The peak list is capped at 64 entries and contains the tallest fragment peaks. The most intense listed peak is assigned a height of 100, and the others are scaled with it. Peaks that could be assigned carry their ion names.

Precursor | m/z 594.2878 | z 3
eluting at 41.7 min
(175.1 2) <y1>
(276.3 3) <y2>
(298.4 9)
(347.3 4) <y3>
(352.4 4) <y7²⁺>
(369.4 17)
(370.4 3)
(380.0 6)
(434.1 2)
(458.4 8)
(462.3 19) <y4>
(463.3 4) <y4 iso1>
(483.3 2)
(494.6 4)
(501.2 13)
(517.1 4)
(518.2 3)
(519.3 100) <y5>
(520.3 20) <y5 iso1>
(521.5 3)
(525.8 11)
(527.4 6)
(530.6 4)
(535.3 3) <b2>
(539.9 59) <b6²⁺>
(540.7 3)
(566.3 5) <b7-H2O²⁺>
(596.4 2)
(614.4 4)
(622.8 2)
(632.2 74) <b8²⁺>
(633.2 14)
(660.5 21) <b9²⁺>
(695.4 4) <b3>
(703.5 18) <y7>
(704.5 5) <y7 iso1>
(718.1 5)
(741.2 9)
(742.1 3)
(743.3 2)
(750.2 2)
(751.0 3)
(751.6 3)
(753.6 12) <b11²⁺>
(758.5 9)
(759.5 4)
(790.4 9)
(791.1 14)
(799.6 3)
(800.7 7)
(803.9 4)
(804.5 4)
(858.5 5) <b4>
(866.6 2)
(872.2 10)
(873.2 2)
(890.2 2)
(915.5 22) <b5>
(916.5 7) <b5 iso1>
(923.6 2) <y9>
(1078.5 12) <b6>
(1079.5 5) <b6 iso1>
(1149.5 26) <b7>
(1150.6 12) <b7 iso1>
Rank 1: (+304.21)-TEC(+57.02)YGYALGDATR (confident, 99%)
PTMs: an iTRAQ 8-plex tag on the N-terminus and carbamidomethylation on C3
Chemical formula: C69[13C]7H117N20[15N]O26S
Intensity explained: 67%
Bonds covered: 11 of 12
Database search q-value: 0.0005
Neutral mass: 1779.842 Da

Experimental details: The sample is from Rattus rattus. Conditions of this sample: material: INS-1E insulinoma cells; strain: INS-1E. Peptides were produced with trypsin as the protease. MS/MS on LTQ Orbitrap Velos, fragmentation by CID. The fragment scans are low resolution (about ±0.5 m/z).